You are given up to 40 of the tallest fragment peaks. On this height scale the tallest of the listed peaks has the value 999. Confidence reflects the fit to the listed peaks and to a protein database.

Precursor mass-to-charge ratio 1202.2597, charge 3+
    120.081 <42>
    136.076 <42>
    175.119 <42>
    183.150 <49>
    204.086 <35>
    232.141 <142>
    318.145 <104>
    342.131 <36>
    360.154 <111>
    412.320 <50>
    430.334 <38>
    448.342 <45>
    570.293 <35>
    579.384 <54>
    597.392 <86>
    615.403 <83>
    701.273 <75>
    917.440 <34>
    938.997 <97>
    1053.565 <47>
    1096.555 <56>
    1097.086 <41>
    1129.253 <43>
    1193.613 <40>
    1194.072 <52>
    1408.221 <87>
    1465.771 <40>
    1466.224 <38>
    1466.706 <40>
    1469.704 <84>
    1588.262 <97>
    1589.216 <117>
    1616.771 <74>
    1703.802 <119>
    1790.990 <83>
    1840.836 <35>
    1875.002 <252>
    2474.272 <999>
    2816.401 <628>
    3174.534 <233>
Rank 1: GYPLPFDPEDPANSMVPPLAIMERPPPVMVN[Deamidated]GR (probable)
Mods: deamidation on N31
Molecular formula: C162H250N40O47S3
Calculated monoisotopic mass: 3603.7564 Da
Precursor error: +0.2 ppm
Share of listed intensity explained: 48%
Cleavages seen: 6 of 32
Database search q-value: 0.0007
Source protein: Membrane-associated guanylate kinase, WW and PDZ domain-containing protein 2 (MAGI2, Q86UL8)
Location: 509-541
Protein's organism: Homo sapiens
Precursor neutral mass: 3603.757 Da
Marked peaks:
- 120.081: Imm-F
- 136.076: Imm-Y
- 175.119: y1
- 232.141: y2
- 318.145: b3
- 342.131: int(DPE)
- 360.154: int(PFD)
- 570.293: int(PLPFD)
- 701.273: int(PFDPED)
- 1875.002: y17
- 2474.272: y23
- 3174.534: y29

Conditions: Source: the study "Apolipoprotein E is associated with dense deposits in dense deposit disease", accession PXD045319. Origin (species): Homo sapiens. Conditions of this sample: material: laser-microdissected glomeruli (FFPE kidney biopsy). Enzyme: trypsin.